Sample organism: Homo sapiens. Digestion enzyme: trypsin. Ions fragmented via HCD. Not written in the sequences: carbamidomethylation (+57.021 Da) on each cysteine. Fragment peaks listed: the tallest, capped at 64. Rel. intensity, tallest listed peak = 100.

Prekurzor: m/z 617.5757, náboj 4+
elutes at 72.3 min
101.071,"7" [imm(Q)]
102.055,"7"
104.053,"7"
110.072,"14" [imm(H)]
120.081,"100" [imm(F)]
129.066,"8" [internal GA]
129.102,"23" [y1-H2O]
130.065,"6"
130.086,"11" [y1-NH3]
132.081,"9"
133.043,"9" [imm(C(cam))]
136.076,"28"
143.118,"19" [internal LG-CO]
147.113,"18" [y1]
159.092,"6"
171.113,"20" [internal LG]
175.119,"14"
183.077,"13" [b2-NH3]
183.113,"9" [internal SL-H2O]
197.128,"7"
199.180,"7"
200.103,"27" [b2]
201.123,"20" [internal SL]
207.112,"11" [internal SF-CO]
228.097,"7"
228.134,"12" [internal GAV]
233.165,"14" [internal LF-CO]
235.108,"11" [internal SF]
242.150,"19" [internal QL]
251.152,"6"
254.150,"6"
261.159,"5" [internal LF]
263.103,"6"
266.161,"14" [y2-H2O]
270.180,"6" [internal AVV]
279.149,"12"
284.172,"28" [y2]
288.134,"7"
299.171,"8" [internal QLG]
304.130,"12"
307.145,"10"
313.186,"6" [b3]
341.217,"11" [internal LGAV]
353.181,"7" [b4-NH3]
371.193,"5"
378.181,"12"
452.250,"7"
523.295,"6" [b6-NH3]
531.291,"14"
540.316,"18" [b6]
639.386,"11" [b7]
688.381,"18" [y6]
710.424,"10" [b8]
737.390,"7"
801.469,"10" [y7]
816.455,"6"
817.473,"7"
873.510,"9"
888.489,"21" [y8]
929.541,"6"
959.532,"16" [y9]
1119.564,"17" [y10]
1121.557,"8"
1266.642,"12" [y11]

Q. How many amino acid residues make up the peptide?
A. Its length is 24 residues.

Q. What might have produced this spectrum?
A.
1. AQLGAVVAVASSFFCASLFSAVHK: confident, 99%

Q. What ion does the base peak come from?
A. m/z 120.081 is due to imm(F), that is, the immonium ion of phenylalanine.

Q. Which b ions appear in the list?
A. b2, b3, b6, b7 and b8.

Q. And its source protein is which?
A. Erlin-2 (ERLIN2, O94905), residues 2 to 25.

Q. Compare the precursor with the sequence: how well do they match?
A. A theoretical m/z of 617.5755 puts the error at +0.3 ppm.